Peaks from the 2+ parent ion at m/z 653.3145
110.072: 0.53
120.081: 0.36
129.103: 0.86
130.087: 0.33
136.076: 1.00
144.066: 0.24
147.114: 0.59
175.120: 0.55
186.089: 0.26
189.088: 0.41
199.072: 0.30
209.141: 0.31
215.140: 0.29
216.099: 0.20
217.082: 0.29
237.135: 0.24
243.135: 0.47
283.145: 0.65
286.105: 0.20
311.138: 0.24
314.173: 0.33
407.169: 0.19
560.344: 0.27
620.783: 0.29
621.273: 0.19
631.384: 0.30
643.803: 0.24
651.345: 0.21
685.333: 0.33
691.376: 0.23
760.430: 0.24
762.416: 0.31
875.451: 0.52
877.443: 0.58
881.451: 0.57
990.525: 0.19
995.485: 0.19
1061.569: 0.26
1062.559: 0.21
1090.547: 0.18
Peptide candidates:
- NTSQDEAGTAAIK (probable, 90%)
Matched intensity: 28%; Cleavages seen: 6 of 12
Peak labels: y1-H2O = 129.103; y1 = 147.114; y9 = 875.451; y1-NH3 = 130.087; y7 = 631.384; b2-NH3 = 199.072; y6 = 560.344; y8 = 760.430; b2 = 216.099; b3-NH3 = 286.105; y11 = 1090.547

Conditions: Enzyme: trypsin. Acquired with HCD fragmentation.